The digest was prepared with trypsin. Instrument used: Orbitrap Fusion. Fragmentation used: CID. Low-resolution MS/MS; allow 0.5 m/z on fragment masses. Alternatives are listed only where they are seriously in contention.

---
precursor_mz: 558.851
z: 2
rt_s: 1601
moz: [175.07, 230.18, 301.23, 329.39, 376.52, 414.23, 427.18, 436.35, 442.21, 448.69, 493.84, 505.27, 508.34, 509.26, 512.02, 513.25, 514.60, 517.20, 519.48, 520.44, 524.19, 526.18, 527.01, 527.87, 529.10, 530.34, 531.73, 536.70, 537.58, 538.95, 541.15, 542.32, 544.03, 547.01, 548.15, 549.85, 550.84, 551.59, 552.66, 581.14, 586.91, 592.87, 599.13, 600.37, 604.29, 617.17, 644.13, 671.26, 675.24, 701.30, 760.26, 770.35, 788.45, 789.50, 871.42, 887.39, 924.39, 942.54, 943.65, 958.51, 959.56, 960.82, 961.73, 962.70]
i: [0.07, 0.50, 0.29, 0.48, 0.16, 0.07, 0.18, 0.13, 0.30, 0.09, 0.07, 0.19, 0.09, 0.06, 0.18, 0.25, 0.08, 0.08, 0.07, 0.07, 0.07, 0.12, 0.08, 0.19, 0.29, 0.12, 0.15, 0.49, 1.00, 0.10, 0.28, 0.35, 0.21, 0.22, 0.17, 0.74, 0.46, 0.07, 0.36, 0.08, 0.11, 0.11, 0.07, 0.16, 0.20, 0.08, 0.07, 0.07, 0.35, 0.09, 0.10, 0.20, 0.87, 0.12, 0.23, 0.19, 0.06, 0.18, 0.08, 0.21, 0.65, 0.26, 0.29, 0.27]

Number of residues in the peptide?
8 residues long.

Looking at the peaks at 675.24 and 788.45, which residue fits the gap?
For a gap of 113.21, the match is leucine or isoleucine (L/I), with residue mass 113.08.

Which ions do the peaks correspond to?
175.07: y(1) +R | 517.20: y(4) +K[Acetyl]TA | 604.29: y(5) +S | 675.24: y(6) +A | 788.45: y(7) +L | 442.21: b(2) +[TMT6plex]-VL | 513.25: b(3) +A | 600.37: b(4) +S | 871.42: b(6) +K[Acetyl]T | 436.35: b(6)++ | 942.54: b(7) +A | 924.39: b(7)-H2O | 301.23: a(1) | 414.23: a(2) | 770.35: b(5) or y(7)-H2O | 549.85: prec-H2O++ | 789.50: y(7) isotope | 943.65: b(7) isotope

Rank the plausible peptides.
[TMT6plex]-VLASK[Acetyl]TAR [near certain]

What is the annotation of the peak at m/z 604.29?
The ion y(5) gives the peak at m/z 604.29; it corresponds to the last 5 residues (SKTAR), charge 1+.

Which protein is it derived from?
Ribonucleoside-diphosphate reductase subunit M2 (RRM2, P31350), residues 42 to 49.